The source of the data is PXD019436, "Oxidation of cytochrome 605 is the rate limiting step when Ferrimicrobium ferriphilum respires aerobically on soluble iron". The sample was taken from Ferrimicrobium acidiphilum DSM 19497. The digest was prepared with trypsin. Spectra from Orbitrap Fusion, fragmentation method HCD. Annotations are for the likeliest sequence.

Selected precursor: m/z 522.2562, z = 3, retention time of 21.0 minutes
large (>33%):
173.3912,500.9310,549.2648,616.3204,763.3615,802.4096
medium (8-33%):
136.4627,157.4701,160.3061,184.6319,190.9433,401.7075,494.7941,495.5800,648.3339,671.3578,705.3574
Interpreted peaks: 549.26 = y5, 648.33 = y6 +V, 705.36 = y7 +G, 802.41 = y8 +P, 401.71 = y8^2+, 616.32 = b6, 763.36 = b7 +M(+15.99)
Sequence: RPFGTGM(+15.99)PGVSETGR - 90%
Modifications: oxidation on M7
Formula: C65H105N21O22S
Theoretical neutral mass: 1563.7464 Da
Precursor error: +0.3 ppm
Share of listed intensity explained: 51%
Cleavages seen: 5 of 14
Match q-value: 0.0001
Protein match: Chromosome partition protein Smc (smc4, A0A0D8FQF5)
Residues: 180-194
Taxon: Ferrimicrobium acidiphilum
Observed mass: 1563.747 Da
Residues the ladder does not order: R1-G6, S11-R15